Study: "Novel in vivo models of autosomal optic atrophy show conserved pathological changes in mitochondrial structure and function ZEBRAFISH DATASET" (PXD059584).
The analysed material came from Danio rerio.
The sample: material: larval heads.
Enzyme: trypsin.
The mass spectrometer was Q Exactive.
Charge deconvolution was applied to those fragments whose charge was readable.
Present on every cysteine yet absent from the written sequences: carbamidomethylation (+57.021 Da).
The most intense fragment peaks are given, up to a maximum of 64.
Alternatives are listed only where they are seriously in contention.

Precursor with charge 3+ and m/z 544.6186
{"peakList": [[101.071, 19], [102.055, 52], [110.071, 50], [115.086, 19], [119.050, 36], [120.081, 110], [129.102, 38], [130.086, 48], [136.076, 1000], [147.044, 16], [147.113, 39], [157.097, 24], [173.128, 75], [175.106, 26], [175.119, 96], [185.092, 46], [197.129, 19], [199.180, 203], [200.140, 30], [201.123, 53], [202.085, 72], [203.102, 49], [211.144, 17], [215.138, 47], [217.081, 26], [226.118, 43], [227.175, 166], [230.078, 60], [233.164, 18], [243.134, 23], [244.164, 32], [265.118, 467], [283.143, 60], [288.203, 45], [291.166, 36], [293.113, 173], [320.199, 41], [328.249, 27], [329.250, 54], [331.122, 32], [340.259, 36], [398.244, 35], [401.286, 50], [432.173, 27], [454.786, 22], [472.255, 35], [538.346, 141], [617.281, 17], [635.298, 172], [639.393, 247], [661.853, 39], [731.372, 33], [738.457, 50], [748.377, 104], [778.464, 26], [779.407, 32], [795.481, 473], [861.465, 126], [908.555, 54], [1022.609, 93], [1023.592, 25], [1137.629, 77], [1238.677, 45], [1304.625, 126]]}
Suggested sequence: YETTDNLGVTHLLR (0.99)
Mods: none
Elemental formula: C71H114N20O24
Calculated monoisotopic mass: 1630.8315 Da
From protein: Cytochrome b-c1 complex subunit 2, mitochondrial (uqcrc2b, Q6IQ59)
Species: Danio rerio
Annotation: 136.08 (Y immonium) | 795.48 (y7) | 265.12 (a2) | 639.39 (y5) | 199.18 (int. LL-28) | 293.11 (b2) | 227.18 (int. LL) | 538.35 (y4) | 175.12 (y1) | 1022.61 (y9) | 1137.63 (y10) | 173.13 (int. VT-28) | 230.08 (int. DN) | 908.56 (y8) | 201.12 (int. VT) | 102.06 (E immonium) | 401.29 (y3) | 110.07 (H immonium) | 738.46 (y6) | 203.10 (int. TT) | 185.09 (int. TT-18) | 288.20 (y2) | 1238.68 (y11) | 320.20 (y5^2) | 661.85 (y12-17^2) | 129.10 (int. GV-28) | 398.24 (y7^2) | 331.12 (int. TDN) | 432.17 (int. TTDN) | 175.11 (int. TT-28) | 217.08 (int. TD) | 778.46 (y7-17) | 157.10 (int. GV) | 454.79 (y8^2)